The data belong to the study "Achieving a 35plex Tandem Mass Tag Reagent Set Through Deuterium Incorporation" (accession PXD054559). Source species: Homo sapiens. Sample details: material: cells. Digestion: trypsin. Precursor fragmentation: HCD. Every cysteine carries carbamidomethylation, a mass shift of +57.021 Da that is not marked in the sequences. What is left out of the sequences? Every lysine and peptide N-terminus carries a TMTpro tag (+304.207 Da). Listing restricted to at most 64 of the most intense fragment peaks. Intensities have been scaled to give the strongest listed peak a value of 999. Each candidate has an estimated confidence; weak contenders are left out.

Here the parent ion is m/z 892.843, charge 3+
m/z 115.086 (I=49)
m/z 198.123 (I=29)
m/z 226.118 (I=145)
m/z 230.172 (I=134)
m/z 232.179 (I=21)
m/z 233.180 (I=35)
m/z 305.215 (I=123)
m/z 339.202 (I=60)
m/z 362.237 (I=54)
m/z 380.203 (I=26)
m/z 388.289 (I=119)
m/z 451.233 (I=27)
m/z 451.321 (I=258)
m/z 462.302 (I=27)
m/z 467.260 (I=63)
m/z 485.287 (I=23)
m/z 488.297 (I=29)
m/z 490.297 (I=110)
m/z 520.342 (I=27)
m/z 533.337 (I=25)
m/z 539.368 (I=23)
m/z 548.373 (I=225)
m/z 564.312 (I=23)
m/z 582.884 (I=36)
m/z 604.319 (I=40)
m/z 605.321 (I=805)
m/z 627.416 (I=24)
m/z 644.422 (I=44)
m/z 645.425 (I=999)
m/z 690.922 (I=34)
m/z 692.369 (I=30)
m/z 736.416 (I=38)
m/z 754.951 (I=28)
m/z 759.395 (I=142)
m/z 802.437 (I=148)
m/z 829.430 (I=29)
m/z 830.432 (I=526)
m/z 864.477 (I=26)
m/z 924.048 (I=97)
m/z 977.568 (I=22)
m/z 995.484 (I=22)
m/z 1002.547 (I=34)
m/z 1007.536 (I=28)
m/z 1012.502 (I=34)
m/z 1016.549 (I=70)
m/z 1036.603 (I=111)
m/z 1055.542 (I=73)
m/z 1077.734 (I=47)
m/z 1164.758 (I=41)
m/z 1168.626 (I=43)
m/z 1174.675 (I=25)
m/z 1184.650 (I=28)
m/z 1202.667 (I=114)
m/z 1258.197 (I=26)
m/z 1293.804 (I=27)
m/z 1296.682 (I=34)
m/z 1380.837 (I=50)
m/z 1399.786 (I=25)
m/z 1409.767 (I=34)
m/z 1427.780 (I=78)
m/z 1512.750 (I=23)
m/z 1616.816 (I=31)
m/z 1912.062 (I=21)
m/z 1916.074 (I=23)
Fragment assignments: 198.123 [int. PQ-CO], 226.118 [int. PQ], 305.215 [intact tag], 339.202 [int. PQL], 362.237 [b1], 451.233 [int. PGAPQ], 451.321 [y1], 462.302 [a2], 467.260 [int. PQLQ], 490.297 [b2], 520.342 [int. SK], 539.368 [y4 2+], 548.373 [y2], 564.312 [int. PGAPQL], 582.884 [y5 2+], 605.321 [b3], 627.416 [y3-H2O], 645.425 [y3], 690.922 [y7 2+], 736.416 [int. SESK], 754.951 [y8 2+], 759.395 [b5], 802.437 [a6], 830.432 [b6], 924.048 [y11 2+], 1007.536 [b14-H2O 2+], 1016.549 [b14 2+], 1036.603 [y14 2+], 1055.542 [b8], 1077.734 [y4], 1164.758 [y5], 1168.626 [b9], 1293.804 [y6], 1296.682 [b10], 1380.837 [y7], 1512.750 [b12]
Putative IDs:
1. GQDPGAPQLQSESKPPK, probability 0.99
Modified residues: only the fixed ones; Monoisotopic mass: 2675.5064 Da; Bonds covered: 14 of 16; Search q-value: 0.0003; Neutral mass: 2675.507 Da